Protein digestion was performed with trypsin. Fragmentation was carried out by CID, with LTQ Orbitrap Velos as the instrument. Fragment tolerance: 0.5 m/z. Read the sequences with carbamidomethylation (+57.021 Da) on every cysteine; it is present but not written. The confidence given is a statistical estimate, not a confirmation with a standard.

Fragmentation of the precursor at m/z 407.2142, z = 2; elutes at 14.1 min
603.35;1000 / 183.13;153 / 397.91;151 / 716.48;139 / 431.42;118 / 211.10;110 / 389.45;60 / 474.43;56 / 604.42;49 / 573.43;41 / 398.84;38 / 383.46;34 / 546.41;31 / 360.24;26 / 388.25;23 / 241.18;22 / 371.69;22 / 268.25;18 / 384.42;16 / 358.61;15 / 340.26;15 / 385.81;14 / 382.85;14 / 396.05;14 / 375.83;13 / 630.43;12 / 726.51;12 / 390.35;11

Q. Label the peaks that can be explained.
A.
m/z 360.24: y3
m/z 431.42: y4
m/z 546.41: y5
m/z 603.35: y6
m/z 716.48: y7
m/z 211.10: b2
m/z 383.46: b4
m/z 183.13: a2
m/z 397.91: prec-H2O++
m/z 604.42: y6 iso1

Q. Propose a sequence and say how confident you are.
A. PLGDANAR, probability 99%

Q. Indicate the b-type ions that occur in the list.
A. b2 and b4.